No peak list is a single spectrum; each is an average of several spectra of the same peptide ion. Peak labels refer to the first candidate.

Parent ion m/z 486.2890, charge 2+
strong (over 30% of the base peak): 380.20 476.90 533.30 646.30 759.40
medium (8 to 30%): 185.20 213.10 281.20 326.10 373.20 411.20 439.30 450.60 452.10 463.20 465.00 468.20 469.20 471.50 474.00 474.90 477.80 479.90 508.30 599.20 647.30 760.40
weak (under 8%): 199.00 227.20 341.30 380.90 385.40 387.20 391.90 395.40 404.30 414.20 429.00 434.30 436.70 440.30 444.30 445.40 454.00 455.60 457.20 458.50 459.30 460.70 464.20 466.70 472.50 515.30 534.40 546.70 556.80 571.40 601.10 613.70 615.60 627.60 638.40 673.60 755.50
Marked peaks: 373.20 (y(3)) | 533.30 (y(4)) | 646.30 (y(5)) | 759.40 (y(6)) | 380.20 (y(6) 2+) | 213.10 (b(2)) | 326.10 (b(3)) | 439.30 (b(4)) | 599.20 (b(5)) | 515.30 (y(4)-H2O) | 185.20 (a(2)) | 476.90 (precursor-H2O 2+) | 440.30 (b(4) M+1) | 534.40 (y(4) M+1) | 647.30 (y(5) M+1) | 760.40 (y(6) M+1)
Peptide call: VLILC(cam)PTR
How sure: firm
Competing matches: none in contention
Formula: C43H78N12O11S
Backbone bonds with an ion: 4 of 7
Protein's organism: Schizosaccharomyces pombe

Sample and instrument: Material from Schizosaccharomyces pombe was analysed. Precursors were fragmented using CID. Expect fragment mass errors of up to 0.5 m/z.